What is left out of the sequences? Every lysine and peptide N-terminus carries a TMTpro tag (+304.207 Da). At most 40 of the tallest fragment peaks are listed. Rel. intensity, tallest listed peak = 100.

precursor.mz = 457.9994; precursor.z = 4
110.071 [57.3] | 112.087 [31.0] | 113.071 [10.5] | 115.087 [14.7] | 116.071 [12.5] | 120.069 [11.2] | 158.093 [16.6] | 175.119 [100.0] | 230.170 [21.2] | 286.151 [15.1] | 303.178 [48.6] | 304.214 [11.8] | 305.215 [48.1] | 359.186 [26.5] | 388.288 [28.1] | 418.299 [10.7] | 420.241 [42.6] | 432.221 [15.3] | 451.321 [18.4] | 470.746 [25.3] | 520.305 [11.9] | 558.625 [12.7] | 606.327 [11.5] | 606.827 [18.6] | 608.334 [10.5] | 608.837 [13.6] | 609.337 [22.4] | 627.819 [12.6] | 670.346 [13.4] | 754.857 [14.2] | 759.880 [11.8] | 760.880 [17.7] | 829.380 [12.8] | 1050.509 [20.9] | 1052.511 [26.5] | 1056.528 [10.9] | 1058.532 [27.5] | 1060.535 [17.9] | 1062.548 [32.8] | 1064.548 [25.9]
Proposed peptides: {"DMKEEREQR": 0.99}
Modifications: only the fixed ones
Chemical formula: C63[13C]14H131N19[15N]4O25S
Precursor mass error: -4.0 ppm
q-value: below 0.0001
Organism: Homo sapiens
Stretches of unproven order: M2-E4, E5-R6
Fragment ions:
m/z 112.087: imm(R-NH3)
m/z 158.093: y1-NH3
m/z 175.119: y1
m/z 286.151: y2-NH3
m/z 303.178: y2
m/z 305.215: tag ion
m/z 359.186: y5²⁺
m/z 420.241: b1
m/z 432.221: y3
m/z 829.380: y6-NH3

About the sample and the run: The sample under study is from Homo sapiens. The sample: strain: LNCaP; material: nuclear lysate. Digestion enzyme: trypsin. Recorded with HCD fragmentation (instrument: Orbitrap Exploris 480).